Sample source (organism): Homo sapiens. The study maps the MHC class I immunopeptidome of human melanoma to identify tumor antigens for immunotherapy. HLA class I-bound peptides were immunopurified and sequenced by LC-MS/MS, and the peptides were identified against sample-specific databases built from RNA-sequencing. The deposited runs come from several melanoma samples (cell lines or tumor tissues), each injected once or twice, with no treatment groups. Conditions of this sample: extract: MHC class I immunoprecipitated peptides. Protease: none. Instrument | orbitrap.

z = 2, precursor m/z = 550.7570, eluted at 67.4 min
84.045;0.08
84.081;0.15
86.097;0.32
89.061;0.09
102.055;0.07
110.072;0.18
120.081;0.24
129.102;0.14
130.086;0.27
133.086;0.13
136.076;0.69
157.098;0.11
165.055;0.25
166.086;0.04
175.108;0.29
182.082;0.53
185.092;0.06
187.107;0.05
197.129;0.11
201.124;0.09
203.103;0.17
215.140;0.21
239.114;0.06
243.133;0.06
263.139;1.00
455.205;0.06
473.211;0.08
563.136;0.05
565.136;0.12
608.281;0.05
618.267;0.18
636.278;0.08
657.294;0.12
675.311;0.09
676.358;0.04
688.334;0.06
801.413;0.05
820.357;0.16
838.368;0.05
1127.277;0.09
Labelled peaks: imm. H (110.072), imm. F (120.081), imm. Y (136.076), y1 (166.086), a2 (175.108), b2-H2O (185.092), b2 (203.103), internal-TH (239.114), y2 (263.139), b6-H2O (657.294), b6 (675.311), b7-H2O (820.357), b7 (838.368)
ID: TTFTHSYPF [99%]
Modified residues: none
Formula: C53H69N11O15
Intensity explained: 47%
Cleavages seen: 4 of 8
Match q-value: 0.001
Residues whose order the peaks leave open: F3-S6